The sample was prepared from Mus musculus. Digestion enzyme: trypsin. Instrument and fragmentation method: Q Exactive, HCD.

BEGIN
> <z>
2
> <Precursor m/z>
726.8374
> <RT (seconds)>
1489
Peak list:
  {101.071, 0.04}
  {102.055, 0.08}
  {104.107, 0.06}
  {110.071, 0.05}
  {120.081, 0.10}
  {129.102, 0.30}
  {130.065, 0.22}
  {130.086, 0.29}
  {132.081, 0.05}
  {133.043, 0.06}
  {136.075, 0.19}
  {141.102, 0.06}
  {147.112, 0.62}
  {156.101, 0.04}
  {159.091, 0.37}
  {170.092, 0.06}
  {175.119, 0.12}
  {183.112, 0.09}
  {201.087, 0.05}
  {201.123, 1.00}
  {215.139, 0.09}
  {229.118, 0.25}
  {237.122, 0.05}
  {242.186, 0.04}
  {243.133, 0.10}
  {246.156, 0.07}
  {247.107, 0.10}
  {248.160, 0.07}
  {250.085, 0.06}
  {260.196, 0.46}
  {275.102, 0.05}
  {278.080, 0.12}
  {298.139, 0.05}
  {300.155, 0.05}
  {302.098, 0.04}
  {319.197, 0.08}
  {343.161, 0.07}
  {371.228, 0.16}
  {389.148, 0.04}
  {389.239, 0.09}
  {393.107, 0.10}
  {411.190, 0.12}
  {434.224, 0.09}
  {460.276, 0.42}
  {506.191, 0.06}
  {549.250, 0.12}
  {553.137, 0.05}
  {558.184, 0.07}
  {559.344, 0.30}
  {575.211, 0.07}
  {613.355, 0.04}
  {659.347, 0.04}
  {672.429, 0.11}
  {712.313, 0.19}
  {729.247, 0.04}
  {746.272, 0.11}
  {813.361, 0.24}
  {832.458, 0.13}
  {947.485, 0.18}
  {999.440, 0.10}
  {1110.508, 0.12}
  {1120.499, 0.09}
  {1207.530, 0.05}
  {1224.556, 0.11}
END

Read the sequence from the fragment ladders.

Converting the precursor at m/z 726.8374 (2+) to neutral mass gives 1451.660 Da.

From a start of water plus a proton (19.018), the y ions read from the C-terminal end:
y1 147.112: +128.094 = K
y2 260.196: +113.084 = L/I
y3 389.239: +129.043 = E
y4 460.276: +71.037 = A
y5 559.344: +99.068 = V
y6 672.429: +113.085 = L/I
y7 832.458: +160.029 = C(+57.02)
y8 947.485: +115.027 = D
y9 1110.508: +163.023 = M(+31.99)
y10 1224.556: +114.048 = N
MH+ exceeds the last y ion by 228.11, corresponding to a gap that could be D + L/I, or E + V, or M + P

b ladder, read from the N-terminal end, beginning with a proton (1.007):
b2 229.118: +228.111 = a gap that could be D + L/I, or E + V, or M + P
b3 343.161: +114.043 = N
b4 506.191: +163.030 = M(+31.99)

Result: (228.111 Da)NM[+31.9898]DC[+57.0215]LVAELK, incomplete where a mass is shown. Read L as L or I.

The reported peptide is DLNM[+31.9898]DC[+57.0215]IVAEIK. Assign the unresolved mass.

228.111 Da is DL, whose residues add up to 228.111.
Its calculated mass is 1451.664 Da, and the precursor gives 1451.660.

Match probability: 0.90
Peaks accounted for: 201.123 is a2, 147.112 is y1, 260.196 is y2, 460.276 is y4, 559.344 is y5, 129.102 is y1-H2O, 130.086 is y1-NH3, 229.118 is b2, 947.485 is y8, 371.228 is y3-H2O, 832.458 is y7, 278.080 is internal-NM[+31.9898], 1110.508 is y9, 1224.556 is y10, 672.429 is y6, 243.133 is internal-EI, 393.107 is internal-NM[+31.9898]D, 389.239 is y3, 215.139 is internal-EI-CO, 102.055 is imm(E), 343.161 is b3, 133.043 is imm(C(cam)), 506.191 is b4, 250.085 is internal-NM[+31.9898]-CO, 300.155 is internal-VAE, 1207.530 is y10-NH3, 553.137 is internal-NM[+31.9898]DC[+57.0215], 201.087 is internal-AE, 242.186 is y2-H2O, 389.148 is internal-DC[+57.0215]I